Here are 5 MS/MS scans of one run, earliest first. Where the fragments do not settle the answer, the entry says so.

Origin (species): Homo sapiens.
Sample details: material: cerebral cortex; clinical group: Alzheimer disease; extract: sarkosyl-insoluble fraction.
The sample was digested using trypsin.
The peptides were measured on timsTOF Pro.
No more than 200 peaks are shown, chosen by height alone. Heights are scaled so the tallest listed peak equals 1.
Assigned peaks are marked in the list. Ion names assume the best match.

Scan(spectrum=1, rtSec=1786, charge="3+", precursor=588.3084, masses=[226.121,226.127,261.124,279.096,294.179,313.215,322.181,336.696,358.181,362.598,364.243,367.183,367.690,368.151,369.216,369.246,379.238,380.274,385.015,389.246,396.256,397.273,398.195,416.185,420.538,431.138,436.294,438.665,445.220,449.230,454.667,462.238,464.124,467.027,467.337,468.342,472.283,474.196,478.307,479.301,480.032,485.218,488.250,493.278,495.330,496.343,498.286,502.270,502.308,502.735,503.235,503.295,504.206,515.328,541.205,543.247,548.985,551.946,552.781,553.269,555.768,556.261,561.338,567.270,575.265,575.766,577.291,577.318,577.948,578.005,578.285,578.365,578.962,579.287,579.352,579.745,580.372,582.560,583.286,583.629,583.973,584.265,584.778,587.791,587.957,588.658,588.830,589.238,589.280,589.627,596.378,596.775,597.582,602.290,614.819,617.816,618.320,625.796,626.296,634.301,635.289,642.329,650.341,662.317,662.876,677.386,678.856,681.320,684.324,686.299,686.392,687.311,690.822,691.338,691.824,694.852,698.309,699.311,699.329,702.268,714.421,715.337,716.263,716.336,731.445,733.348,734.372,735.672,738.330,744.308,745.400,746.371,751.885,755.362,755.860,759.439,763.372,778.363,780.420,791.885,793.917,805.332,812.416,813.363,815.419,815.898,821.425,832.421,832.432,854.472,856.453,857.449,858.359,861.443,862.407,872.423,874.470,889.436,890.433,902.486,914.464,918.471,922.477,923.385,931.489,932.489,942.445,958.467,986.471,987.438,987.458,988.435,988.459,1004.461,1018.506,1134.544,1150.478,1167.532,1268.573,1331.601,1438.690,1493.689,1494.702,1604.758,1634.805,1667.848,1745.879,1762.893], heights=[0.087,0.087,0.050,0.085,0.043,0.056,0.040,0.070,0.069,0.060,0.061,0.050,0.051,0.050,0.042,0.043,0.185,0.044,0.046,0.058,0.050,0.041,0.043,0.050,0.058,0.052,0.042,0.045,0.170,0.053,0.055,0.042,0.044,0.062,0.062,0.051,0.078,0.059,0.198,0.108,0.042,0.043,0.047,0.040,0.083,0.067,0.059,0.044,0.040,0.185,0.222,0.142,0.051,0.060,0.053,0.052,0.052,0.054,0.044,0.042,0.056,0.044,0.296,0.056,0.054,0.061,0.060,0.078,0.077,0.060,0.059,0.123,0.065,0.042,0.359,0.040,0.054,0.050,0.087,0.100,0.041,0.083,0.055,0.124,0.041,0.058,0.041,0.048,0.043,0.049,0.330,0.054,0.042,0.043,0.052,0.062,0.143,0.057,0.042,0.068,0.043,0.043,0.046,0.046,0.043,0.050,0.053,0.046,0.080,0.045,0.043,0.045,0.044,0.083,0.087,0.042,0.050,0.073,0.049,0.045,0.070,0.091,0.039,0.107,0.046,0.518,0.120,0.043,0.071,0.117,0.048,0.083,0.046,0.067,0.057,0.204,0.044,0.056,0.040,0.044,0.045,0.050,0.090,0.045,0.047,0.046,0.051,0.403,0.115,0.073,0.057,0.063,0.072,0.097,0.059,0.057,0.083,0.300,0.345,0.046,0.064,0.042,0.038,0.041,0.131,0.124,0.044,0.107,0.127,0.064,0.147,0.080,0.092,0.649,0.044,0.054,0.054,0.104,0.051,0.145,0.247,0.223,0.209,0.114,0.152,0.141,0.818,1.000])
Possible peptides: no confident match
Precursor neutral mass: 1761.903 Da

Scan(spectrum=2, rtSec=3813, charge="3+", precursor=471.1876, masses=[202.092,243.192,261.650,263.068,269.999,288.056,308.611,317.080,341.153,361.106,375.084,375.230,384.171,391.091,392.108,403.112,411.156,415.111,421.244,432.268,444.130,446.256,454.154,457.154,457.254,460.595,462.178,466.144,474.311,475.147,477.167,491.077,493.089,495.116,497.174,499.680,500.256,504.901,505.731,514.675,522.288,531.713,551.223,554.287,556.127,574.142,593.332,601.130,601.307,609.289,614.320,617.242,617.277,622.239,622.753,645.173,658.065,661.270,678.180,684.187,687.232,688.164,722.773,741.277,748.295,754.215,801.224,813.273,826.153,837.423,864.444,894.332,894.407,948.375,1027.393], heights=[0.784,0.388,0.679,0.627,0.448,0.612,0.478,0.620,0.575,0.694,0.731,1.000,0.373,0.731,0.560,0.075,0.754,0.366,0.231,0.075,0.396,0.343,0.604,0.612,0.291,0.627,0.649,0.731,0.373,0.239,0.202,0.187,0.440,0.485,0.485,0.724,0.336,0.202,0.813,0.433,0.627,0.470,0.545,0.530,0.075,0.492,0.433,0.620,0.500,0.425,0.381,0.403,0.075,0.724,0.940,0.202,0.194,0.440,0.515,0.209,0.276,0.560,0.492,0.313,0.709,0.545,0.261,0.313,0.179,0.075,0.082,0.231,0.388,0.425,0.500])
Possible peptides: no reliable match
Precursor neutral mass: 1410.541 Da

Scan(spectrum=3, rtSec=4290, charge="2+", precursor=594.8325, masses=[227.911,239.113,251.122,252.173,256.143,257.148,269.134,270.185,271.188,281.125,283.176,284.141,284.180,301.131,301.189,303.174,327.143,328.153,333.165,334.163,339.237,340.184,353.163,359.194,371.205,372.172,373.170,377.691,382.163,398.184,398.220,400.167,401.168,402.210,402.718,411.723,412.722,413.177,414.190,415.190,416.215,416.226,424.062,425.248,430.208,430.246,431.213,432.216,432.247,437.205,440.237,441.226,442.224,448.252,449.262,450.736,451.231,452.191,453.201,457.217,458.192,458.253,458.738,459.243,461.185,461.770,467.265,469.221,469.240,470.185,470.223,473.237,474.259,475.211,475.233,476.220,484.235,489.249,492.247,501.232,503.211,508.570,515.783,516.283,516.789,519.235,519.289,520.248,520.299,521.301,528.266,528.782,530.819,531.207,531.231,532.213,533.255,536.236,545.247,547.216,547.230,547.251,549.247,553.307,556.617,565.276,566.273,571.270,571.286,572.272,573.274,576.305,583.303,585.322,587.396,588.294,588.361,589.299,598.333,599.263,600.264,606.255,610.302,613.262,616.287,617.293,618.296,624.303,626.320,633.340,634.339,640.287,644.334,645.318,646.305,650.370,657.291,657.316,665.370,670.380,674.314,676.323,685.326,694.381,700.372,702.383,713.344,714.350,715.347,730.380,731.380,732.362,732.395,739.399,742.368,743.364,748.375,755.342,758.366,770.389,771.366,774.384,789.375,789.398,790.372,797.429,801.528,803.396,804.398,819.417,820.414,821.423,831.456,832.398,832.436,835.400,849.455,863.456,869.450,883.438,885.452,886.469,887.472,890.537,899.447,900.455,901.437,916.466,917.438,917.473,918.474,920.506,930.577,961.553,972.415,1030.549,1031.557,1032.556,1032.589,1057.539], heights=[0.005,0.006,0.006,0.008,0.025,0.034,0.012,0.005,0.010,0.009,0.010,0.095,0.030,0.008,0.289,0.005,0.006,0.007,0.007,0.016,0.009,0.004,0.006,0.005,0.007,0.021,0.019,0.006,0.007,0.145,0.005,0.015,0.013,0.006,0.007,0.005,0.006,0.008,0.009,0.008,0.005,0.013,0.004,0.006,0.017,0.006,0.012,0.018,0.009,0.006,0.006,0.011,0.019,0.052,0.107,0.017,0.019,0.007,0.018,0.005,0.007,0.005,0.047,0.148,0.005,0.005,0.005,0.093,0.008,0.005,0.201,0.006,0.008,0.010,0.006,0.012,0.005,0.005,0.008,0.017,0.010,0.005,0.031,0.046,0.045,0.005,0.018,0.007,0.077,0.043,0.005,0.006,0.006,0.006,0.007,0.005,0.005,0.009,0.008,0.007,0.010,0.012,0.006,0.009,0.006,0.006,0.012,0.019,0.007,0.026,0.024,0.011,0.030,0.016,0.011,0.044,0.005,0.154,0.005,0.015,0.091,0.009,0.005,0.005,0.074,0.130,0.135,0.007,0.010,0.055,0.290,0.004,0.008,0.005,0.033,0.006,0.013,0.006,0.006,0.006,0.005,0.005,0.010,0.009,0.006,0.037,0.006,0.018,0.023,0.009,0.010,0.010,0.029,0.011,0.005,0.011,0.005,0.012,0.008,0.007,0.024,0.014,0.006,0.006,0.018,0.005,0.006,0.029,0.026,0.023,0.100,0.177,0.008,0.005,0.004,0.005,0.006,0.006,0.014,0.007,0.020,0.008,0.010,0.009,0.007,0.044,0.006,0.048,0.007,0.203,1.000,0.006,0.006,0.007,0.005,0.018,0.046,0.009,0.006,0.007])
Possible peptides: unknown
Precursor neutral mass: 1187.650 Da

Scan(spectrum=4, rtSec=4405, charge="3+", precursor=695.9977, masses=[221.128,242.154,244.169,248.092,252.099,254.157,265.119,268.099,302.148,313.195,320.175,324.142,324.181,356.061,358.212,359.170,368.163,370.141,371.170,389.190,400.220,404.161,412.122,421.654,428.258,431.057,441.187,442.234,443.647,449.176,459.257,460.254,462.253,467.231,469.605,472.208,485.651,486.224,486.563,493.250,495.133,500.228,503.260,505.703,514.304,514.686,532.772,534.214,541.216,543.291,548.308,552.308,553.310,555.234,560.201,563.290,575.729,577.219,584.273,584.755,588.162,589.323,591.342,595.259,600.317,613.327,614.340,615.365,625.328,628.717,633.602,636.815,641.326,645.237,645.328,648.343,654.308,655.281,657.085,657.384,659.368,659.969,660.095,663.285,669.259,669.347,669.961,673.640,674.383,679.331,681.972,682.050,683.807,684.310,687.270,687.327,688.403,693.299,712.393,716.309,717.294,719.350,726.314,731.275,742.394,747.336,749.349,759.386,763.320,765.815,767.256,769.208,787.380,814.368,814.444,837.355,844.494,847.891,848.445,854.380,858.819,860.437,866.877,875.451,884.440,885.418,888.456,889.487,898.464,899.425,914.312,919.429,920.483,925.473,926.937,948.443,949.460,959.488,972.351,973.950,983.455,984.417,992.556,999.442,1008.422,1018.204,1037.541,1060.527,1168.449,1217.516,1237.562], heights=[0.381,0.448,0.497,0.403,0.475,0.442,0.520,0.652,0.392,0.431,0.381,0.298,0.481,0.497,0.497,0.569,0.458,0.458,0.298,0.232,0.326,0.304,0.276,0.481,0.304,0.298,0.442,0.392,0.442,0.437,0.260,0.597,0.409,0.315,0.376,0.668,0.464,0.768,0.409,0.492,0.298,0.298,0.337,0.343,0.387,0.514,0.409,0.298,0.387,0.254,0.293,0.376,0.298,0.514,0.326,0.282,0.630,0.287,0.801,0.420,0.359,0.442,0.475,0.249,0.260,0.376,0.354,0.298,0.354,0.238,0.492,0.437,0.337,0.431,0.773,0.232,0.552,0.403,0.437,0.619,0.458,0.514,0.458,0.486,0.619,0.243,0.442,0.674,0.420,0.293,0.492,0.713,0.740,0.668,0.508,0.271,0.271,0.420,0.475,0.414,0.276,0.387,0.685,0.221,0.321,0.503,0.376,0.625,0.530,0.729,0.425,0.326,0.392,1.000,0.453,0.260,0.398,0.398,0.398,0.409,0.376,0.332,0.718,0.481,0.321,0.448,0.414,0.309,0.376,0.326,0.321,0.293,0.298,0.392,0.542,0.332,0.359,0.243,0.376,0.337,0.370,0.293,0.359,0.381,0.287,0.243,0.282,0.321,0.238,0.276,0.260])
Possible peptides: unassigned
Precursor neutral mass: 2084.971 Da

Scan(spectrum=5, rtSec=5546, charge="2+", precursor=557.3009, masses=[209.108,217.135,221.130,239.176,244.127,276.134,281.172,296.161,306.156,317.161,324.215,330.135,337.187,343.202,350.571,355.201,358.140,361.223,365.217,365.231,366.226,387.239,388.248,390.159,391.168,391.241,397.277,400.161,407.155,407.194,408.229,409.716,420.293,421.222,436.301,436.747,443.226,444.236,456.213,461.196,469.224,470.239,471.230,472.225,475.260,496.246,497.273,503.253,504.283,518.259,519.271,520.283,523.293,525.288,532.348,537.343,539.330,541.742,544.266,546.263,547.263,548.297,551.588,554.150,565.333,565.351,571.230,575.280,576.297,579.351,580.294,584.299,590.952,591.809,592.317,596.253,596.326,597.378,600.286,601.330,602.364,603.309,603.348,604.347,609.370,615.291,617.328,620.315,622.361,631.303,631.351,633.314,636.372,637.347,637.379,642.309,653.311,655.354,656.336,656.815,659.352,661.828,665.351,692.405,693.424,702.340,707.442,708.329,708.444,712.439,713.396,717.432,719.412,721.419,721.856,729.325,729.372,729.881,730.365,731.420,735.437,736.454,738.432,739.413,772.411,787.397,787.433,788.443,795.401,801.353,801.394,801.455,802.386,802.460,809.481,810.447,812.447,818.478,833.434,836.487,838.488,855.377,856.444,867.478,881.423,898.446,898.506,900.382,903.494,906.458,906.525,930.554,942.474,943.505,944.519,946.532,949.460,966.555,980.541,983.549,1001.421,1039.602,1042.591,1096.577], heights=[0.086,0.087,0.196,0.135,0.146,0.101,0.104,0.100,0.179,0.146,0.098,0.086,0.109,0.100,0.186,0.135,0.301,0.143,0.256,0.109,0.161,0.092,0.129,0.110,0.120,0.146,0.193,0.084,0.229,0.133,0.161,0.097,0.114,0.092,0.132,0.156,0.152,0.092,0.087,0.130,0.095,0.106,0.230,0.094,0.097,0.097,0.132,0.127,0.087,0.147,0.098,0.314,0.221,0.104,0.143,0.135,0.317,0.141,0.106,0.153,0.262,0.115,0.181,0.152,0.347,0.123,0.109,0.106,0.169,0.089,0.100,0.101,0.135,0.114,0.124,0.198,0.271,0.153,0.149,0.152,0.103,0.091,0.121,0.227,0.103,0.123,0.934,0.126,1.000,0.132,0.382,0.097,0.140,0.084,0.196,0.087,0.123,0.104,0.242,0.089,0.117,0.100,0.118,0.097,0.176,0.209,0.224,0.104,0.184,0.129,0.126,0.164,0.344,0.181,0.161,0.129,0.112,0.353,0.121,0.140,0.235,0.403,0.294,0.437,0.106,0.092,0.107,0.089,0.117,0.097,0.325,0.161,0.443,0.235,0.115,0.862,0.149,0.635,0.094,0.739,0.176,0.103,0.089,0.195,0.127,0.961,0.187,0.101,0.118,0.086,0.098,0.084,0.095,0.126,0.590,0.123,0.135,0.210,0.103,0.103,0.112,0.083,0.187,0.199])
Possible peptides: no confident match
Precursor neutral mass: 1112.587 Da